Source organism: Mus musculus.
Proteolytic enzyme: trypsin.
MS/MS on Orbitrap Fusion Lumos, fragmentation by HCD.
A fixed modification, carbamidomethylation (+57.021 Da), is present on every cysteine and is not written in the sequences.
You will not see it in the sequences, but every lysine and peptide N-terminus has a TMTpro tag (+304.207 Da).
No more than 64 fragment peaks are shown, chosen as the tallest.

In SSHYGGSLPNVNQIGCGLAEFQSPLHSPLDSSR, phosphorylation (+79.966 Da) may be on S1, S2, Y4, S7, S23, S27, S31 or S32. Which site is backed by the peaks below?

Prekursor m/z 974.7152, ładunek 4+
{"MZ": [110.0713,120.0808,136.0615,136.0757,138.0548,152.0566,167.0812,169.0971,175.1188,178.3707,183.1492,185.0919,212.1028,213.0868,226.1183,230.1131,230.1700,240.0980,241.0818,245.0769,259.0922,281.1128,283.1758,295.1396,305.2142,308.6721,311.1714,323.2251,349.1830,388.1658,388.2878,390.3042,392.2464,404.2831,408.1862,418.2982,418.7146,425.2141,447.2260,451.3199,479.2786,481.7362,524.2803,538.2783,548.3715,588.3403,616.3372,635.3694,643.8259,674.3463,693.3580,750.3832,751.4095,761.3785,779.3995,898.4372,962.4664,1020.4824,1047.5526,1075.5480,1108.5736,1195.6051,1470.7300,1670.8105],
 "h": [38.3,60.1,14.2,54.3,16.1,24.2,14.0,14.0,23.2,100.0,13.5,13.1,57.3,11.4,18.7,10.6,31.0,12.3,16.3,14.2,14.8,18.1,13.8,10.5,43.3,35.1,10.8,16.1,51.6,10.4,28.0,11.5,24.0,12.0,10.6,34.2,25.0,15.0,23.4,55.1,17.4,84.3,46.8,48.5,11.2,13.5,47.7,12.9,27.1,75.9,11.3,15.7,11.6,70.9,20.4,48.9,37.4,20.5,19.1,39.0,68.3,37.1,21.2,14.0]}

Putting the modification on S7 matches b5++ at 418.7146, b6++ at 447.2260 and b4 at 779.3995; putting it on Y4 does not. Modification at S7 explains b3++ at 308.6721, b5++ at 418.7146 and b3 at 616.3372; modification at S2 does not. The site that agrees with b3++ at 308.6721, b5++ at 418.7146 and b3 at 616.3372 is S7 and not S1. S7 is the site: SSHYGGS[Phospho]LPNVNQIGCGLAEFQSPLHSPLDSSR.

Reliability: 99%
Peak identities:
- H immonium, 110.0713
- F immonium, 120.0808
- Y immonium, 136.0757
- internal SP-H2O, 167.0812
- y1, 175.1188
- internal SP, 185.0919
- internal PN, 212.1028
- intact tag, 305.2142
- b3++, 308.6721
- internal PNV, 311.1714
- y3, 349.1830
- internal IGCG, 388.1658
- b1, 392.2464
- b5++, 418.7146
- internal PNVN, 425.2141
- b6++, 447.2260
- b2, 479.2786
- b7-H3PO4++, 481.7362
- b8-H3PO4++, 538.2783
- a3, 588.3403
- b3, 616.3372
- b10-H3PO4++, 643.8259
- y6, 674.3463
- b11-H3PO4++, 693.3580
- b12-H3PO4++, 750.3832
- a4, 751.4095
- y7, 761.3785
- b4, 779.3995
- y8, 898.4372
- b7-H3PO4, 962.4664
- y19-H2O++, 1020.4824
- b8-H3PO4, 1075.5480
- y10, 1108.5736
- y11, 1195.6051
- y13, 1470.7300
- y15, 1670.8105